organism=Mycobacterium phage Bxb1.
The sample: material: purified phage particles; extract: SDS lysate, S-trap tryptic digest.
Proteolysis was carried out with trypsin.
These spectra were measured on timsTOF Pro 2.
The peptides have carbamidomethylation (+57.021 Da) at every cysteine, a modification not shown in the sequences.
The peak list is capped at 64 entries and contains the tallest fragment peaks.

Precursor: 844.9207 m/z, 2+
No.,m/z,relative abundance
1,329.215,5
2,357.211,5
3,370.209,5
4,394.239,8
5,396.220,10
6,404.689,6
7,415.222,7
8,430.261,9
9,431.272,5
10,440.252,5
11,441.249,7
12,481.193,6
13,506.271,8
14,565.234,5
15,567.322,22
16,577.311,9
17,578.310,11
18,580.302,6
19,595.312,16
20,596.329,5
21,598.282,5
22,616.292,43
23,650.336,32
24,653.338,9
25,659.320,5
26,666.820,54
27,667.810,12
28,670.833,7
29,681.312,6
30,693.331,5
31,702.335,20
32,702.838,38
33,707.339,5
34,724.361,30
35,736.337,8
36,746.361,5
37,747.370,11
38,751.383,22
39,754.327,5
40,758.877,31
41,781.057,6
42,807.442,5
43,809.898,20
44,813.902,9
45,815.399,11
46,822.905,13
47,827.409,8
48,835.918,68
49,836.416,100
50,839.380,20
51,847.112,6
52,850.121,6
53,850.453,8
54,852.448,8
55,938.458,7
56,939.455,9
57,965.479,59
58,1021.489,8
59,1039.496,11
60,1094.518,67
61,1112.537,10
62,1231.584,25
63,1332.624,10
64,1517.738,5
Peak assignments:
| m/z | ion |
|---|---|
| 650.336 | y5 |
| 751.383 | y6 +T |
| 850.453 | y7 +V |
| 965.479 | y8 +D |
| 1094.518 | y9 +E |
| 1231.584 | y10 +H |
| 616.292 | y10++ |
| 1332.624 | y11 +T |
| 666.820 | y11++ |
| 702.335 | y12++ +A |
| 758.877 | y13++ +L |
| 357.211 | b4 |
| 595.312 | b6 +TH |
| 724.361 | b7 +E |
| 839.380 | b8 +D |
| 938.458 | b9 +V |
| 1039.496 | b10 +T |
| 693.331 | y12-H2O++ |
| 440.252 | b5-H2O |
| 577.311 | b6-H2O |
| 1021.489 | b10-H2O |
| 329.215 | a4 |
| 567.322 | a6 |
| 835.918 | prec-H2O++ |
| 836.416 | prec-H2O++ isotope |
Candidate: ATLATHEDVTAFWAR (prob. 99%)
PTMs: none | Formula: C76H113N21O23 | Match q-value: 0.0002 | Protein: Head-to-tail adaptor (15, Q9B0A6) | Position in protein: 2-16 | Taxon: Mycobacterium phage | Residues the ladder does not order: A1-T2, A11-R15